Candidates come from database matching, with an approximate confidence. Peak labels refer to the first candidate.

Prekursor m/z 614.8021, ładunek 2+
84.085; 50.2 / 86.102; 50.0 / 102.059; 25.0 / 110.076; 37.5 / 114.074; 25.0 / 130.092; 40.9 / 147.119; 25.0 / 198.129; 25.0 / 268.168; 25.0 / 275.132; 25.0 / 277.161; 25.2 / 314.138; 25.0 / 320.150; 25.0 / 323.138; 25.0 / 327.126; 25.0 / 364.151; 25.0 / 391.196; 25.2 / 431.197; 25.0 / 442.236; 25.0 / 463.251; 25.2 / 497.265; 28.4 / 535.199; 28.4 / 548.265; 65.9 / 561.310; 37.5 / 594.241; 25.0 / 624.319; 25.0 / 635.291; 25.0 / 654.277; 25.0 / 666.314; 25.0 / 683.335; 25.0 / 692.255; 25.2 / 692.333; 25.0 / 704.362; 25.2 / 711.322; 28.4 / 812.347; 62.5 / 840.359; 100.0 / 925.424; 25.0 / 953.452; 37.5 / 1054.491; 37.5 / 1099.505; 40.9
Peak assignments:
  548.265 b5
  711.322 b6
  840.359 b7
  953.452 b8
Rank 1: GGNYRYELEK (confidence 0.85)
Mods: none; Formula: C54H81N15O18; Intensity explained: 18%; Backbone bonds with an ion: 4 of 9; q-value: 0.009; Observed mass: 1227.590 Da; Residues the ladder does not order: G1-R5, E9-K10

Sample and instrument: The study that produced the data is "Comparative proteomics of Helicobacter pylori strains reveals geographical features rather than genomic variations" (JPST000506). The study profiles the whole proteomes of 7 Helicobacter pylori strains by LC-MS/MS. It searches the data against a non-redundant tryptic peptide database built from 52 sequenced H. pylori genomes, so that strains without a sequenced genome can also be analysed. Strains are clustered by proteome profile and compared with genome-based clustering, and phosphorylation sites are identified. Sample conditions: organism: Helicobacter pylori. Protein digestion was performed with trypsin.